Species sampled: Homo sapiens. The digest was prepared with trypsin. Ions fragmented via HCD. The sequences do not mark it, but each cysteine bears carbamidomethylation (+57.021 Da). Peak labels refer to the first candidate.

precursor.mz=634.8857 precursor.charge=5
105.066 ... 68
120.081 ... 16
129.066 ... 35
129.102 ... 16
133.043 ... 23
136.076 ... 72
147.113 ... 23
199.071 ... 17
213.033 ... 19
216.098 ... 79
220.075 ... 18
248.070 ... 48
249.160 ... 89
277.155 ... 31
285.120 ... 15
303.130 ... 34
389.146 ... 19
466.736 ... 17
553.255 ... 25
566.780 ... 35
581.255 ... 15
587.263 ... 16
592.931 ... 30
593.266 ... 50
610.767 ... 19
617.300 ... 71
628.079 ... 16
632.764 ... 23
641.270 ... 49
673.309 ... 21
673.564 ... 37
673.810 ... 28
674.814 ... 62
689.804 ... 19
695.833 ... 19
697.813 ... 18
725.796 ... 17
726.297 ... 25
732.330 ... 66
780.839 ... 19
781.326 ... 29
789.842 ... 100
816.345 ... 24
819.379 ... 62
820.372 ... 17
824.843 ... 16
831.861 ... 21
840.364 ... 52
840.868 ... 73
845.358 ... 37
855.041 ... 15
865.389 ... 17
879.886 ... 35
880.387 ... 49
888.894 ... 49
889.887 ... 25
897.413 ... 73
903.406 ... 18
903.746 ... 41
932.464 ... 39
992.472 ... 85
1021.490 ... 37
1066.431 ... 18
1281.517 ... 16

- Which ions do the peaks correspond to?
  147.113 y1 +K; 566.780 y8^2+; 617.300 y9^2+ +T; 674.814 y10^2+ +D; 732.330 y11^2+ +D; 789.842 y12^2+ +D; 840.364 y13^2+ +T; 888.894 y14^2+ +P; 592.931 y14^3+; 903.406 y21^3+; 216.098 b2 +TN; 303.130 b3 +S; 641.270 b10^2+; 697.813 b11^2+ +L; 129.102 y1-H2O; 780.839 y12-H2O^2+; 781.326 y12-NH3^2+; 831.861 y13-NH3^2+; 879.886 y14-H2O^2+; 880.387 y14-NH3^2+; 199.071 b2-NH3; 285.120 b3-H2O; 632.764 b10-NH3^2+; 220.075 internal SC-CO; 248.070 internal SC; 819.379 internal PLCRYE; 133.043 immonium C(cam); 136.076 immonium Y; 593.266 y14^3+ isotope; 840.868 y13^2+ isotope; 903.746 y21^3+ isotope

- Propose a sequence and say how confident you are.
  TNSCPLCRYELPTDDDTYEEHRRDK, very strong

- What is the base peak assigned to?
  m/z 789.842 is due to y12^2+, that is, the last 12 residues (DDDTYEEHRRDK), charge 2+.

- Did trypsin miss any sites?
  3 altogether: after R8, R22 and R23.

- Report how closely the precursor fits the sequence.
  With a calculated m/z of 634.8839, the error comes to +2.9 ppm.

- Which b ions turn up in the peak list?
  b2, b3, b10 and b11.